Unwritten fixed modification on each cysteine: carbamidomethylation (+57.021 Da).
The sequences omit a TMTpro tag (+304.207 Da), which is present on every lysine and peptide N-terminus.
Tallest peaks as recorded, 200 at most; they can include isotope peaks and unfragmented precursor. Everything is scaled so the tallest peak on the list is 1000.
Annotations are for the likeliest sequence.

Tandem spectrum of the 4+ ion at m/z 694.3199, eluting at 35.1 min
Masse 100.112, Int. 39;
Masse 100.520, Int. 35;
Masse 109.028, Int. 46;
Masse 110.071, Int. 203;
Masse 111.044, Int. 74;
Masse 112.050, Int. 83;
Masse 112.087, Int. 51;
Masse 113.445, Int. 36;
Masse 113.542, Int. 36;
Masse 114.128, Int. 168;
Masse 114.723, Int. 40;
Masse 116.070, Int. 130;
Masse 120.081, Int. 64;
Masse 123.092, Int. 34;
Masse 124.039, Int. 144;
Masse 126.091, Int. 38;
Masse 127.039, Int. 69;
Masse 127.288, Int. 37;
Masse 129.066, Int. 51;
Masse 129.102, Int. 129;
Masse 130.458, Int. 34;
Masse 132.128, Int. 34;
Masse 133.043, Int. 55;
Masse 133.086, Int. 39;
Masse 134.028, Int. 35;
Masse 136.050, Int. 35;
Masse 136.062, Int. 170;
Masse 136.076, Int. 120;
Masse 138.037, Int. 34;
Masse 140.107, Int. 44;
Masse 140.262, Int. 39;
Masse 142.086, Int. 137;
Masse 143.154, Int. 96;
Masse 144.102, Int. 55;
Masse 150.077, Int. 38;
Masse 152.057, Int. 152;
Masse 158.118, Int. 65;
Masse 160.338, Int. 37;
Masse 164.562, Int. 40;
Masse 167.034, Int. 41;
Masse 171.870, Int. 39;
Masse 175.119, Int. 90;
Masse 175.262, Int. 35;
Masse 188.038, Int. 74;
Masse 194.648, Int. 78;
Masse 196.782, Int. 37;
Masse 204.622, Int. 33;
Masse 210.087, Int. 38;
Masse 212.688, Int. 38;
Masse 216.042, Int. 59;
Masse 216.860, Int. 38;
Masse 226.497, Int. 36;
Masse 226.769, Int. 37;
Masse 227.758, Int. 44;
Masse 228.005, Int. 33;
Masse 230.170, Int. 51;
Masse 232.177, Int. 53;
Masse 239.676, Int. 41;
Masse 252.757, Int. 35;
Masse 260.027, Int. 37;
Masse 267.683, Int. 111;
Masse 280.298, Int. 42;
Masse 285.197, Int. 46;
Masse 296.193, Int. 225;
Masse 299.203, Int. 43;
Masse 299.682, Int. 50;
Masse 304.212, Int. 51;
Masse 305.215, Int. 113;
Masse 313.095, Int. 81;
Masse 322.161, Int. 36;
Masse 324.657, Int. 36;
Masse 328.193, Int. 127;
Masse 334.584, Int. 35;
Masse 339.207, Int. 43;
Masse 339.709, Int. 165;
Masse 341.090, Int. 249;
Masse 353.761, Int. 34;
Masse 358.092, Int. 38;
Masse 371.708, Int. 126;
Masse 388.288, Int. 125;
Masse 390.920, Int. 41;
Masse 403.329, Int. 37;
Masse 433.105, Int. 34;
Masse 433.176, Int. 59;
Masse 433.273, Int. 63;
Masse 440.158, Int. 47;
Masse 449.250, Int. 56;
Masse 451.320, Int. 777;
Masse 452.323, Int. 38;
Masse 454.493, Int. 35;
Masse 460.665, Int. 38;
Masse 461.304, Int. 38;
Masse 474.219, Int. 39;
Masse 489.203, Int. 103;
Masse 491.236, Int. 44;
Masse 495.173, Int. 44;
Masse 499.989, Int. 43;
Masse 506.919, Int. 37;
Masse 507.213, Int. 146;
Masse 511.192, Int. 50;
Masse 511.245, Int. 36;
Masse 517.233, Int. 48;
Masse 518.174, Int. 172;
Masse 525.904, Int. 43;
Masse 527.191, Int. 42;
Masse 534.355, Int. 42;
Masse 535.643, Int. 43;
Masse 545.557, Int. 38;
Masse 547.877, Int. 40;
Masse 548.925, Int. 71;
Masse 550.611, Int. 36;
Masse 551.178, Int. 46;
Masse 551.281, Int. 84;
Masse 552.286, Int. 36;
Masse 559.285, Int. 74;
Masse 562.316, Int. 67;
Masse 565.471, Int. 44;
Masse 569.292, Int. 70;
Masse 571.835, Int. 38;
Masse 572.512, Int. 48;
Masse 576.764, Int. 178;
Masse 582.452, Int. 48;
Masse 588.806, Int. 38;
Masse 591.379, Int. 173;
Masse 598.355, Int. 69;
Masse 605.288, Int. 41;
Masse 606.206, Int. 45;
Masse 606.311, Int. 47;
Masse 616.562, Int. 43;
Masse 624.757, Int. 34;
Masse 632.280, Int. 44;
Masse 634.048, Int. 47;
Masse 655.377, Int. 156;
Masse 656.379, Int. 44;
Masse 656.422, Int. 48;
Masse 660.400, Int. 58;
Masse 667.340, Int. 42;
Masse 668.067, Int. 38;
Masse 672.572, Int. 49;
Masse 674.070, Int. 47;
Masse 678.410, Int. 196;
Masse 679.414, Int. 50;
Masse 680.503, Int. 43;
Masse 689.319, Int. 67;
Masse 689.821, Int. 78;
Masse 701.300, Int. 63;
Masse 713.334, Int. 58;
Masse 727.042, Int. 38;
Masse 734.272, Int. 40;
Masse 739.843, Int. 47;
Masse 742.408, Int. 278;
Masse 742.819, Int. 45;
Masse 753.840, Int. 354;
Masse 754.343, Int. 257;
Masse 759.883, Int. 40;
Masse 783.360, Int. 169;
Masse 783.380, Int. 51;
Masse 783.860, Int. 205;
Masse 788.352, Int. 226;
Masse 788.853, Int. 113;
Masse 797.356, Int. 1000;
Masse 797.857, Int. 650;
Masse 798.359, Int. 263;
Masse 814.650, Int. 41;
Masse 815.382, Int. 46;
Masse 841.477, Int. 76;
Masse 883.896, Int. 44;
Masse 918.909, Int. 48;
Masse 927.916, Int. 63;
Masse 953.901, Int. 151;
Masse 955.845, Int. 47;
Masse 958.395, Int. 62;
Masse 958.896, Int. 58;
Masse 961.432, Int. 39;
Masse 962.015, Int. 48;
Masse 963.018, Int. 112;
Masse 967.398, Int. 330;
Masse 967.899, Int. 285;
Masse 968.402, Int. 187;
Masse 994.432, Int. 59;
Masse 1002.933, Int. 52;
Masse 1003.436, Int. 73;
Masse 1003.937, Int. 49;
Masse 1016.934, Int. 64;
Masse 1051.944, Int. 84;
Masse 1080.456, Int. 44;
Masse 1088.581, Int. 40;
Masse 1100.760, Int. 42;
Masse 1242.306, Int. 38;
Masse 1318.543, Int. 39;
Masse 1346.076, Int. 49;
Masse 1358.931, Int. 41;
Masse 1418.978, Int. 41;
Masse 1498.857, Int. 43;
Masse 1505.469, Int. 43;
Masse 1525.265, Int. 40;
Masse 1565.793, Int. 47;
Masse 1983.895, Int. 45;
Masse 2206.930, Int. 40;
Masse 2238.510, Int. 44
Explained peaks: 451.320 y1; 598.355 y2; 299.682 y2++; 655.377 y3; 328.193 y3++; 742.408 y4; 371.708 y4++; 841.477 y5; 433.273 b1; 562.316 b2; 576.764 b6++; 689.319 b8++; 753.840 b9++; 797.356 b10++; 967.398 b12++; 1016.934 b13++; 534.355 y2-CH4SO; 267.683 y2-CH4SO++; 591.379 y3-CH4SO; 296.193 y3-CH4SO++; 678.410 y4-CH4SO; 339.709 y4-CH4SO++; 961.432 y13-NH3++; 788.352 b10-H2O++; 958.395 b12-H2O++; 1051.944 b14-NH3++; 1080.456 b15-NH3++; 689.821 parent-H2O++++; 440.158 int PY(+79.97)V; 527.191 int SPY(+79.97)V; 112.087 immonium R-NH3; 133.043 immonium C(cam); 136.076 immonium Y; 216.042 immonium Y(ph); 305.215 intact tag; 452.323 y1 iso1; 656.379 y3 iso1; 679.414 y4-CH4SO iso1; 754.343 b9++ iso1; 788.853 b10-H2O++ iso1; 797.857 b10++ iso1; 798.359 b10++ iso2; 958.896 b12-H2O++ iso1; 967.899 b12++ iso1; 968.402 b12++ iso2
Candidate: QECNCRPQESPY(+79.97)VSGM(+15.99)K
Est. probability: 0.90
Not ruled out: QECNCRPQES(+79.97)PYVSGM(+15.99)K (0.05)
Positional isomers that this scan does not fully resolve.
Modifications: phosphorylation on Y12 and oxidation on M16 | Chemical formula: C99[13C]14H183N28[15N]4O40PS3 | Intensity explained: 46% | Backbone bonds with an ion: 11 of 16 | Source protein: Probable E3 ubiquitin-protein ligase MID2 (MID2, Q9UJV3) | Protein positions: 716-732 | Organism: Homo sapiens | Measured neutral mass: 2773.250 Da | Residues the ladder does not order: C3-R6, P7-Q8, P11-Y12

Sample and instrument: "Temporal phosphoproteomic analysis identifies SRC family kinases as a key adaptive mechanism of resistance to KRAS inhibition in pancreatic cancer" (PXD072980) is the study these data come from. Organism(s): Homo sapiens. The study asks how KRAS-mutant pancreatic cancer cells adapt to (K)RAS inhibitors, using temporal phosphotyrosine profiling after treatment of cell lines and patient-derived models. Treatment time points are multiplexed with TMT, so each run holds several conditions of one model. Recorded for this sample: material: pancreatic cancer cells. Digestion protease: trypsin. Instrument: Orbitrap Exploris 480, HCD.